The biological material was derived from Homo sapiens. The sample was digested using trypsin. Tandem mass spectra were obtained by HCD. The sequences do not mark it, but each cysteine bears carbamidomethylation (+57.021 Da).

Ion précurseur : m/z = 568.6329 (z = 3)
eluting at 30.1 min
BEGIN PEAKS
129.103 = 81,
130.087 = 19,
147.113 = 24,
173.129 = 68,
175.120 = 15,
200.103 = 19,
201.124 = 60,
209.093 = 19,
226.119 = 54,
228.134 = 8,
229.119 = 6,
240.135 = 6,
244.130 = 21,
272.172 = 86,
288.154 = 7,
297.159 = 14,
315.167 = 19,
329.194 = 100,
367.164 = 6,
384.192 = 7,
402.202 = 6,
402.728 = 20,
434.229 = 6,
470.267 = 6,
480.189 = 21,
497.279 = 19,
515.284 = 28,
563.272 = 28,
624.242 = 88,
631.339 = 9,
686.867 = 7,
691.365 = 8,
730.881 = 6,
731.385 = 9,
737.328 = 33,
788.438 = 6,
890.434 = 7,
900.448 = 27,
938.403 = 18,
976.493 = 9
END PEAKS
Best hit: DKAQATLGDLKQ[+0.9840]SAEK
P(correct): 99%
PTMs: deamidation on Q12 | Formula: C71H122N20O28 | Calculated monoisotopic mass: 1702.8737 Da | Error: +1.8 ppm | Matched intensity: 36% | Backbone bonds with an ion: 9 of 15 | Protein match: Complexin-3 (CPLX3, Q8WVH0) | Stretches of unproven order: D1-K2, A5-L7, G8-D9, S13-E15
Peak annotations:
y1-H2O	129.103
y1-NH3	130.087
y1	147.113
b2-H2O	226.119
b2	244.130
b3-H2O	297.159
b3	315.167
y7^2	402.728
y4	434.229
y5	563.272
y12^2	631.339
y6	691.365
y14^2	730.881
y14^2 M+1	731.385
b9	900.448
y9	976.493